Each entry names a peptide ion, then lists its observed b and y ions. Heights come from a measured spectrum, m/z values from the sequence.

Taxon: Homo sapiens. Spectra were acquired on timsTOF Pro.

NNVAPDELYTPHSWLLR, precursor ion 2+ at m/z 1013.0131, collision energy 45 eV
328.162|82.0% (b3)
399.199|100.0% (b4)
811.457|35.9% (y6)
908.510|65.6% (y7)
1009.558|23.4% (y8)
1117.516|37.5% (b10)
1172.621|37.5% (y9)
1626.828|43.0% (y13)

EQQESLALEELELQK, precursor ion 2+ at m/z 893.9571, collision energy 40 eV
258.108|72.2% (b2)
275.171|54.9% (y2)
388.255|100.0% (y3)
517.298|40.1% (y4)
602.242|30.9% (b5)
630.382|37.0% (y5)
759.425|62.4% (y6)
888.467|51.2% (y7)
1001.551|48.1% (y8)
1028.490|30.9% (b9)
1072.589|51.9% (y9)
1185.672|40.1% (y10)
1270.616|37.6% (b11)
1272.705|72.2% (y11)
1529.806|32.7% (y13)

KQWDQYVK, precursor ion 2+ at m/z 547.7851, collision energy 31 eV
537.303|74.7% (y4)
558.267|96.5% (b4)
652.330|44.8% (y5)
686.326|90.8% (b5)
838.409|100.0% (y6)
849.389|91.9% (b6)
948.457|71.2% (b7)
966.468|65.5% (y7)

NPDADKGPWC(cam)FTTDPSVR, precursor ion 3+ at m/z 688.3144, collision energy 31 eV
327.130|28.9% (b3)
458.272|100.0% (y4)
513.194|43.1% (b5)
571.240|62.4% (b10(2+))
573.299|26.1% (y5)
641.289|33.5% (b6)
674.347|50.0% (y6)
683.316|69.7% (y11(2+))
695.298|44.5% (b12(2+))
698.310|42.7% (b7)
775.394|56.9% (y7)
833.388|30.7% (y14(2+))
922.463|57.8% (y8)
926.420|33.0% (y16(2+))
981.442|15.1% (b9)
1082.494|22.0% (y9)
1268.573|30.3% (y10)

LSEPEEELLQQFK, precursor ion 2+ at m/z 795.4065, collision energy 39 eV
294.181|74.4% (y2)
330.166|48.7% (b3)
422.240|51.3% (y3)
550.298|81.2% (y4)
556.261|32.5% (b5)
663.382|59.8% (y5)
685.304|76.1% (b6)
776.466|34.2% (y6)
814.346|70.9% (b7)
905.509|50.4% (y7)
927.431|50.4% (b8)
1034.552|57.3% (y8)
1163.594|53.0% (y9)
1260.647|100.0% (y10)

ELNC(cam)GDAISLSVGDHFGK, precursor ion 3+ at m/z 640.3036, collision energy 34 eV
351.203|43.0% (y3)
380.193|39.3% (y7(2+))
423.709|100.0% (y8(2+))
488.262|5.9% (y4)
517.208|68.8% (b4)
523.767|57.5% (y10(2+))
603.289|63.4% (y5)
660.310|97.3% (y6)
689.256|47.9% (b6)
701.852|60.2% (y14(2+))
759.378|32.3% (y7)
760.293|44.1% (b7)
838.888|51.1% (y16(2+))
846.410|91.9% (y8)
873.377|56.4% (b8)
959.495|53.8% (y9)
1046.526|54.3% (y10)
1073.493|25.8% (b10)

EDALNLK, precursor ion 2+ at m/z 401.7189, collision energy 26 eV
260.197|20.1% (y2)
316.114|33.3% (b3)
374.240|100.0% (y3)
487.324|50.7% (y4)
558.361|45.8% (y5)
673.388|62.5% (y6)

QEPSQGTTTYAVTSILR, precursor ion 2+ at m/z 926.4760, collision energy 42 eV
288.203|32.5% (y2)
488.319|40.8% (y4)
589.367|100.0% (y5)
688.435|88.5% (y6)
759.472|90.4% (y7)
922.536|29.3% (y8)
1023.583|68.2% (y9)
1124.631|14.6% (y10)
1225.679|28.0% (y11)
1282.700|46.5% (y12)
1410.759|40.1% (y13)

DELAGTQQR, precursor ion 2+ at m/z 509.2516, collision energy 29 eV
358.161|19.3% (b3)
429.198|12.9% (b4)
431.236|8.8% (y3)
532.284|18.5% (y4)
589.305|100.0% (y5)
660.342|69.1% (y6)
715.326|11.2% (b7)
773.426|29.3% (y7)
843.384|9.8% (b8)

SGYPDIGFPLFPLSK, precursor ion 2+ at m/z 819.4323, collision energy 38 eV
234.145|100.0% (y2)
405.177|78.7% (b4)
444.282|83.8% (y4)
520.204|44.1% (b5)
591.350|80.9% (y5)
633.288|15.4% (b6)
801.487|41.2% (y7)
837.378|32.3% (b8)
948.555|15.4% (y8)
1005.577|50.0% (y9)
1118.661|30.2% (y10)
1194.583|39.0% (b11)
1233.688|57.4% (y11)

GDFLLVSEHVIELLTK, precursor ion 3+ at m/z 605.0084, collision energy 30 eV
320.124|64.3% (b3)
361.245|85.7% (y3)
433.208|36.3% (b4)
546.292|43.4% (b5)
584.832|71.4% (y10(2+))
603.371|22.0% (y5)
634.366|52.7% (y11(2+))
690.909|62.6% (y12(2+))
716.455|53.9% (y6)
747.451|100.0% (y13(2+))
815.524|45.6% (y7)
952.583|31.3% (y8)

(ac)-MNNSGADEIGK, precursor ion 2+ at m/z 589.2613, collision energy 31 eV
402.144|95.9% (b3)
632.325|65.9% (y6)
689.346|70.8% (y7)
776.378|66.7% (y8)
890.421|50.4% (y9)
1004.464|100.0% (y10)